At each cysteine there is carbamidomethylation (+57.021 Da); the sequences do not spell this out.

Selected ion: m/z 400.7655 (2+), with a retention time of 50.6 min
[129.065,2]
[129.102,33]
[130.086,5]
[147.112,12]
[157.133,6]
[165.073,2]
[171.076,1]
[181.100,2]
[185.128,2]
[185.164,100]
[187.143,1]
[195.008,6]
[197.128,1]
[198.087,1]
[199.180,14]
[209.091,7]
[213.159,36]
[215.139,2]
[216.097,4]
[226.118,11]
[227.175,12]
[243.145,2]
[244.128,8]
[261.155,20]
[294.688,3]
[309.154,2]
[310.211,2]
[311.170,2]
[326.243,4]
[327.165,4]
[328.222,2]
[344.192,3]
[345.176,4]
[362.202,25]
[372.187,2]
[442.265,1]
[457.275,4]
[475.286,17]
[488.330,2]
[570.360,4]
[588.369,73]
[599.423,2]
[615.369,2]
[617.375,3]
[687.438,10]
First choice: LVLLTNK, probability 65% or IVLITNK, probability 35%
Explained peaks for the first candidate:
y1-H2O 129.102
y1-NH3 130.086
y1 147.112
a2 185.164
int(LT-CO) 187.143
int(LT-H2O) 197.128
int(TN-H2O) 198.087
int(LL-CO) 199.180
b2 213.159
int(LT) 215.139
int(TN) 216.097
int(LL) 227.175
y2-H2O 243.145
y2-NH3 244.128
y2 261.155
y5(2+) 294.688
int(LLT-H2O) 310.211
b3 326.243
int(LLT) 328.222
y3-H2O 344.192
y3-NH3 345.176
y3 362.202
int(LLTN) 442.265
y4-H2O 457.275
y4 475.286
y5-H2O 570.360
y5 588.369
y6 687.438

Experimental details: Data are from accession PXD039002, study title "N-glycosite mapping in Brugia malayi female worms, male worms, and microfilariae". The specimen is from Brugia malayi. Peptides were produced with trypsin as the protease. Tandem mass spectra were obtained on Q Exactive by means of HCD fragmentation.